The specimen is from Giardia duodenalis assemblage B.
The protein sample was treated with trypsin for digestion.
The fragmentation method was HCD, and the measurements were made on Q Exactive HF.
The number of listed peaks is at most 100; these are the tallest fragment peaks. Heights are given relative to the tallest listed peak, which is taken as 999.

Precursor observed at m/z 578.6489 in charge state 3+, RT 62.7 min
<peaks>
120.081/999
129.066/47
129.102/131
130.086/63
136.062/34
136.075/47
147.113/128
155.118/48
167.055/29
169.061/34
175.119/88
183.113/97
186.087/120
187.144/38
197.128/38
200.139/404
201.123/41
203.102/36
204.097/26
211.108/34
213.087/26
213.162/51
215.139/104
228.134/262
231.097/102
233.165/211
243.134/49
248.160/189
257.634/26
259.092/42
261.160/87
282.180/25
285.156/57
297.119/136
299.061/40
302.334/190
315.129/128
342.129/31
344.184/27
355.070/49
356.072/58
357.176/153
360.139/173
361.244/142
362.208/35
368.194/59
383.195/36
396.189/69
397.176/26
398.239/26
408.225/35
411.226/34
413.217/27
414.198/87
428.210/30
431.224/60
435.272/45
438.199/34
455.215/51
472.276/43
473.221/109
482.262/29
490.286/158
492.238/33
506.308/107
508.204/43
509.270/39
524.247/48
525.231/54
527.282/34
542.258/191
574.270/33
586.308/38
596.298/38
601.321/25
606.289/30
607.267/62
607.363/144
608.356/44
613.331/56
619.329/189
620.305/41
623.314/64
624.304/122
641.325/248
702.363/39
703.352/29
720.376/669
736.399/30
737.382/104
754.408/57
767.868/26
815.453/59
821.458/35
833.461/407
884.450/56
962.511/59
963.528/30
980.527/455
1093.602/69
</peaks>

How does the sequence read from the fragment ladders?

Precursor record: m/z 578.6489 | charge 3+ | neutral mass 1732.925 Da.

Start at 19.018 (water plus a proton) and follow the y series from the C-terminus:
y1 147.113: +128.095 = K
y2 248.160: +101.047 = T
y3 361.244: +113.084 = L/I
y4 490.286: +129.042 = E
y5 619.329: +129.043 = E
y6 720.376: +101.047 = T
y7 833.461: +113.085 = L/I
y8 980.527: +147.066 = F
Whole peptide (MH+) minus the last y ion: 753.41 = a gap, left open

The b series is read from the N-terminus and starts from a proton (1.007):
b2 228.134: +227.127 = a gap that could be A + R, or L/I + N, or Q + V
b3 357.176: +129.042 = E
b4 414.198: +57.022 = G
b5 542.258: +128.060 = Q
b6 641.325: +99.067 = V
b7 754.408: +113.083 = L/I

From these steps alone: <227.127>EGQVLFLTEELTK. Any L could be I.

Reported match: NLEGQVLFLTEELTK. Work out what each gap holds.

227.127: NL, 227.127 by calculation
Peptide mass: 1732.925 Da (calculated).

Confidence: very high, 99%
Peaks accounted for: y1 = 147.113; y2 = 248.160; y3 = 361.244; y4 = 490.286; y5 = 619.329; y6 = 720.376; y7 = 833.461; y8 = 980.527; b2 = 228.134; b3 = 357.176; b4 = 414.198; b5 = 542.258; b6 = 641.325; b7 = 754.408; y1-H2O = 129.102; y1-NH3 = 130.086; y4-H2O = 472.276; y5-H2O = 601.321; y6-H2O = 702.363; y6-NH3 = 703.352; y7-H2O = 815.453; y7-H2O 2+ = 408.225; y8-H2O = 962.511; b2-NH3 = 211.108; b4-H2O = 396.189; b4-NH3 = 397.176; b5-H2O = 524.247; b5-NH3 = 525.231; b6-H2O = 623.314; b6-NH3 = 624.304; b7-H2O = 736.399; b7-NH3 = 737.382; b8-NH3 = 884.450; a2 = 200.139; a6 = 613.331; GQ internal = 186.087; LT-CO internal = 187.144; LT-H2O internal = 197.128; TE-CO internal = 203.102; TE-H2O internal = 213.087; VL internal = 213.162; LT internal = 215.139; TE internal = 231.097; LF-CO internal = 233.165; LE internal = 243.134; EE internal = 259.092; LF internal = 261.160; GQV internal = 285.156; EGQ-H2O internal = 297.119; EGQ internal = 315.129; TEE-H2O internal = 342.129; LTE internal = 344.184; TEE internal = 360.139; FLT internal = 362.208; GQVL internal = 398.239; LTEE internal = 473.221; F immonium = 120.081